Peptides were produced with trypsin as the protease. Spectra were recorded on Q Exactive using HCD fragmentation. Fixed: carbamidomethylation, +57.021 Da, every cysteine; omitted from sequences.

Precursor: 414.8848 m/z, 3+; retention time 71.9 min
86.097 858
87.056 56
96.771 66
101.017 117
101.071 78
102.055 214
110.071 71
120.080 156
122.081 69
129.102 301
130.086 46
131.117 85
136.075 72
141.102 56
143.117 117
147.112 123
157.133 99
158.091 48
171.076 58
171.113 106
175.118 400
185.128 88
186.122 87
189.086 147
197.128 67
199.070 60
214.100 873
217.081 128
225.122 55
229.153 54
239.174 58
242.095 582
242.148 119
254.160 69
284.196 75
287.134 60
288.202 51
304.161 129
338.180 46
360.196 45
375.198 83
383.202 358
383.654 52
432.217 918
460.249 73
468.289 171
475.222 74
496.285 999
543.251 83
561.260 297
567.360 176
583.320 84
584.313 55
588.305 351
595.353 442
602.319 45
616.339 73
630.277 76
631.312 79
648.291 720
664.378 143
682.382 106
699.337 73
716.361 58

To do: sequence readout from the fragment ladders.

At charge 3+, a precursor m/z of 414.8848 gives a neutral mass of 1241.633 Da.

y series from the C-terminal end, starting value H2O + H+ (19.018):
y1 175.118: +156.100 = R
y2 304.161: +129.043 = E
y3 375.198: +71.037 = A
y4 432.217: +57.019 = G
y5 561.260: +129.043 = E
y6 648.291: +87.031 = S
How far from the last y ion to MH+? 594.35 = unidentified residues

b series | from N-terminus | start H+ (1.007):
b2 254.160: +253.153 = possibly P + R
b3 383.202: +129.042 = E
b4 496.285: +113.083 = L/I
b5 595.353: +99.068 = V
b6 682.382: +87.029 = S

Sequence with mass gaps: {253.153}ELVSEGAER. Mass does not tell L from I, so L stands for either.

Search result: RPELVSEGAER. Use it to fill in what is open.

253.153 = RP (calculated 253.154)
Calculated mass 1241.636 Da; observed 1241.633 Da.

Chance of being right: 0.99
Peaks accounted for: Imm-L/I = 86.097; Imm-E = 102.055; y1-NH3 = 158.091; y1 = 175.118; internal SE-CO = 189.086; internal SE-H2O = 199.070; internal SE = 217.081; b2 = 254.160; y2-NH3 = 287.134; y2 = 304.161; y3 = 375.198; b3 = 383.202; y4 = 432.217; a4 = 468.289; b4 = 496.285; y5-H2O = 543.251; y5 = 561.260; a5 = 567.360; b5 = 595.353; y6-H2O = 630.277; y6 = 648.291; b6-H2O = 664.378; b6 = 682.382